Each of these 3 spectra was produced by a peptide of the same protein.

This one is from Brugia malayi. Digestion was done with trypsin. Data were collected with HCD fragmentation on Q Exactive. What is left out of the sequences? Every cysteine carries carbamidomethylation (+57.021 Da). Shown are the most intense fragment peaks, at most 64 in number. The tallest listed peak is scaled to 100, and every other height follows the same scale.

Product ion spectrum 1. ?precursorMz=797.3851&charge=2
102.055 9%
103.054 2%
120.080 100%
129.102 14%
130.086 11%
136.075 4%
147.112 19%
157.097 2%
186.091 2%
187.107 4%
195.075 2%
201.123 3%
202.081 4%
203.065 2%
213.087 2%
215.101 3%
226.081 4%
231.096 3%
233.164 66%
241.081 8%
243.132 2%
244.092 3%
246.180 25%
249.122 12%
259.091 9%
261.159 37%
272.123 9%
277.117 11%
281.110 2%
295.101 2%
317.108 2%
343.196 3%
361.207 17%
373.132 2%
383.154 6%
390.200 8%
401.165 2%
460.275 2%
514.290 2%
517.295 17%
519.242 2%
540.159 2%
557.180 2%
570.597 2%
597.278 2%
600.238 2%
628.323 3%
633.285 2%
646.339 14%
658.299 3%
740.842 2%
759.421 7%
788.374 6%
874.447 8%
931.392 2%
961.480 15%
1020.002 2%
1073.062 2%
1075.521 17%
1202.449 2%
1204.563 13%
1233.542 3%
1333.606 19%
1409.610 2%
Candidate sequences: {"LFEENSDIEGVDVK": 0.99}
Fragment annotation: 102.06: imm(E); 120.08: imm(F); 129.10: y1-H2O; 130.09: y1-NH3; 147.11: y1; 157.10: internal-GV; 187.11: internal-VD-CO; 202.08: internal-NS; 203.07: internal-SD; 215.10: internal-VD; 226.08: internal-EN-H2O; 231.10: internal-EE-CO; 233.16: a2; 241.08: internal-EE-H2O; 243.13: internal-IE; 244.09: internal-EN; 246.18: y2; 249.12: internal-FE-CO; 259.09: internal-EE; 261.16: b2; 272.12: internal-GVD; 277.12: internal-FE; 317.11: internal-NSD; 343.20: y3-H2O; 361.21: y3; 373.13: internal-EEN; 390.20: b3; 401.17: internal-EGVD; 460.28: y4; 517.30: y5; 519.24: b4; 628.32: y6-H2O; 633.29: b5; 646.34: y6; 658.30: y12-H2O++; 740.84: y13++; 759.42: y7; 788.37: p-H2O++; 874.45: y8; 931.39: b8-NH3; 961.48: y9; 1075.52: y10; 1204.56: y11; 1333.61: y12

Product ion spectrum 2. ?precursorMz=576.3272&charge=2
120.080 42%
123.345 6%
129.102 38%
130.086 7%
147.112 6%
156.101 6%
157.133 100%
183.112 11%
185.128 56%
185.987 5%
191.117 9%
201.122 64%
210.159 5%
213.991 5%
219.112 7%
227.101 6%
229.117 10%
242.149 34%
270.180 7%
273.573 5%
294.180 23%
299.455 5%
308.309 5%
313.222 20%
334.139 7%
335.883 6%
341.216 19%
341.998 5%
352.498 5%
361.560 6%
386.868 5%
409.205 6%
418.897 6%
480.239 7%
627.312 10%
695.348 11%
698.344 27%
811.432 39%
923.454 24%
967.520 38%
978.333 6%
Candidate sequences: {"ALGVLAFADFK": 0.99}
Fragment annotation: 120.08: imm(F); 129.10: y1-H2O; 130.09: y1-NH3; 147.11: y1; 157.13: a2; 185.13: b2; 191.12: internal-AF-CO; 219.11: internal-AF; 242.15: b3; 270.18: internal-LGV; 294.18: y2; 313.22: a4; 334.14: internal-FAD; 341.22: b4; 409.21: y3; 480.24: y4; 627.31: y5; 698.34: y6; 811.43: y7; 967.52: y9

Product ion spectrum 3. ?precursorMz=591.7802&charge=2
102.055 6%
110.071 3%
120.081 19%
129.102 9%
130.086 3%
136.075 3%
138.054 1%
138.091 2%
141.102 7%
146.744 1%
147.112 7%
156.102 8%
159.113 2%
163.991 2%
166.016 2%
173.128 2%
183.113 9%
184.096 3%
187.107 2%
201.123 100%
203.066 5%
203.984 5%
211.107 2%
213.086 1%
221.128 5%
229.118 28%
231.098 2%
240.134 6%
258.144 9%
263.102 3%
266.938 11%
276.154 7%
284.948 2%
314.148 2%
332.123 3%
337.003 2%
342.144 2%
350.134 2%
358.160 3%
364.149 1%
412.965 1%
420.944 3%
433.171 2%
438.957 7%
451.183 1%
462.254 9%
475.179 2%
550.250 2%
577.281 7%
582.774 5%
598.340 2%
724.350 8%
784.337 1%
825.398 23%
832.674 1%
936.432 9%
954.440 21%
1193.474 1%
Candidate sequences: {"DLETFDSVEK": 0.99}
Fragment annotation: 102.06: imm(E); 120.08: imm(F); 129.10: y1-H2O; 130.09: y1-NH3; 147.11: y1; 159.11: internal-SV-CO; 187.11: internal-SV; 201.12: a2; 203.07: internal-DS; 211.11: b2-H2O; 213.09: internal-ET-H2O; 229.12: b2; 231.10: internal-ET; 258.14: y2-H2O; 263.10: internal-FD; 276.15: y2; 332.12: internal-FDS-H2O; 350.13: internal-FDS; 358.16: b3; 364.15: internal-TFD; 451.18: internal-TFDS; 462.25: y4; 577.28: y5; 582.77: p-H2O++; 724.35: y6; 825.40: y7; 936.43: y8-H2O; 954.44: y8

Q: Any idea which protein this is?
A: Hydroxymethylglutaryl-CoA synthase (bma-hmgs-1, A0A0H5S0Z6).

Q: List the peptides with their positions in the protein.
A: DLETFDSVEK (31-40), LFEENSDIEGVDVK (107-120), ALGVLAFADFK (266-276).

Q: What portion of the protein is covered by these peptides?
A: Of 473 residues, they cover 35 (7%).